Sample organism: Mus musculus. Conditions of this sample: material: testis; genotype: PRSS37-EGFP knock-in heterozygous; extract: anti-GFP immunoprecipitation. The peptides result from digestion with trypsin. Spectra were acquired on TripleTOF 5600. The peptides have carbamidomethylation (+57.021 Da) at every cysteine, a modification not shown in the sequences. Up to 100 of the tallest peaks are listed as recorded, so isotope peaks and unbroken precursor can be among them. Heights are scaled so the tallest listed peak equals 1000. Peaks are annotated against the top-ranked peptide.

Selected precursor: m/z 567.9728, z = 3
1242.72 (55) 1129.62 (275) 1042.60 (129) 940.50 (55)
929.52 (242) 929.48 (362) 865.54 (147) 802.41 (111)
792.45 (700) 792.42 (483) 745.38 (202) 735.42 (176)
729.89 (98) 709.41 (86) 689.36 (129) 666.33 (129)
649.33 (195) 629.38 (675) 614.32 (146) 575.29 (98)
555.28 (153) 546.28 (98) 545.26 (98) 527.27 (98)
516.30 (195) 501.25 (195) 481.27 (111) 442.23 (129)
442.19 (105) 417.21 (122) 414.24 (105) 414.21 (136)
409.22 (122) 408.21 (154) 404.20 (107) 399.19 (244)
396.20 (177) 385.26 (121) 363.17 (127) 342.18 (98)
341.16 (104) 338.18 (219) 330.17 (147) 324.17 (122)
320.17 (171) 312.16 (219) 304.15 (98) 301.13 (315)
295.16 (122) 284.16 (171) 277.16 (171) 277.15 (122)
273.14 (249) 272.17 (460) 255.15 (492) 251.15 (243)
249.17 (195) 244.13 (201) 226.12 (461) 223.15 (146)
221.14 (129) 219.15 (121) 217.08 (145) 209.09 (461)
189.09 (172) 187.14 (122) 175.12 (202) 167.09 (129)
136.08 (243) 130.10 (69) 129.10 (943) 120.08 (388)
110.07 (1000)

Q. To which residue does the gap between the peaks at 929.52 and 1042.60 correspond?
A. Observed 113.08, residue mass 113.08, matched to leucine or isoleucine (L/I).

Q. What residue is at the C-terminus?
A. Arginine (R)

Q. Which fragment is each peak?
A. 175.12 = y1 +R | 272.17 = y2 +P | 385.26 = y3 +L | 516.30 = y4 +M | 629.38 = y5 +L | 792.45 = y6 +Y | 929.52 = y7 +H | 1042.60 = y8 +I | 1129.62 = y9 +S | 1242.72 = y10 +L | 729.89 = y12 2+ +DT | 244.13 = b2 +DK | 255.15 = y2-NH3 | 226.12 = b2-H2O | 442.19 = b4-H2O | 555.28 = b5-H2O | 414.21 = int IHY | 501.25 = int SIHY | 545.26 = int HYLM | 110.07 = imm(H) | 136.08 = imm(Y)

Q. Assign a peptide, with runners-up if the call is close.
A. DKDTLSIHYLMLPR [0.99]

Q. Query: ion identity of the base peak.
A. That's imm(H) at m/z 110.07, in other words the immonium ion of histidine.